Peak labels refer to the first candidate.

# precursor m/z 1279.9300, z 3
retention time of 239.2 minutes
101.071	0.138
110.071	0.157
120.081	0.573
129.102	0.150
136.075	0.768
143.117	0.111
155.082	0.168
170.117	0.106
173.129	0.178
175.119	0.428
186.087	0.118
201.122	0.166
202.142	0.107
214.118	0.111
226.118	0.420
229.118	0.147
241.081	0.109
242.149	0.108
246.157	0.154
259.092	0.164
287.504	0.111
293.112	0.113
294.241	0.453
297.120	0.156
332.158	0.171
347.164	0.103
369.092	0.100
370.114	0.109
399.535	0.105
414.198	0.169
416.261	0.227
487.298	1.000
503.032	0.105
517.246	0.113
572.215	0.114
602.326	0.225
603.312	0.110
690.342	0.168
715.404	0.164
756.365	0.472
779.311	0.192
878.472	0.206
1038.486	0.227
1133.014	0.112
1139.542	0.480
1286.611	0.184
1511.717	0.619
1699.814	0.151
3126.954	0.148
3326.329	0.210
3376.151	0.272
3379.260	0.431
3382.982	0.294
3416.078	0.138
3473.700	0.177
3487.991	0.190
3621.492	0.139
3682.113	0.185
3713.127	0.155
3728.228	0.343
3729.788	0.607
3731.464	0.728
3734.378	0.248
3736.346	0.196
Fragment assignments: 175.119 y1 +R | 246.157 y2 +A | 416.261 y4 +GL | 487.298 y5 +A | 602.326 y6 +D | 715.404 y7 +L | 878.472 y8 +Y | 1038.486 y9 +C(cam) | 1139.542 y10 +T | 1286.611 y11 +F | 1511.717 y14 +PGA | 756.365 y14++ | 690.342 b6 | 226.118 internal PGA | 242.149 internal AGL | 414.198 internal EGQV | 572.215 internal FTC(cam)Y | 101.071 imm. Q | 120.081 imm. F | 136.075 imm. Y
Ranking:
* IYEGQVEVTGDEYNVESIDGQPGAFTC(cam)YLDAGLAR at M+1 (fairly high, 90%)
Modified residues: carbamidomethylation on C27; Calculated mass: 3835.7523 Da; Source protein: Large ribosomal subunit protein uL18 (RPL5, P46777); Position in protein: 118-152; Protein's organism: Homo sapiens; Measured neutral mass: 3836.768 Da (M+1 peak); Residues the ladder does not order: I1-V6, E7-Q21, P22-A24, G32-L33

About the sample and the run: Source organism: Homo sapiens. Cell fractionation into secreted, cytoplasmic and nuclear proteins; bottom-up digestion; data-dependent LC-MS/MS on a Q Exactive Orbitrap; MaxQuant identification and label-free quantification. Recorded for this sample: strain: primary human umbilical vein endothelial cells (HUVEC); material: cells; extract: nuclear protein fraction; treatment: untreated control; method: Q Exactive, data-dependent label-free. Digestion: trypsin. Precursors were fragmented using HCD.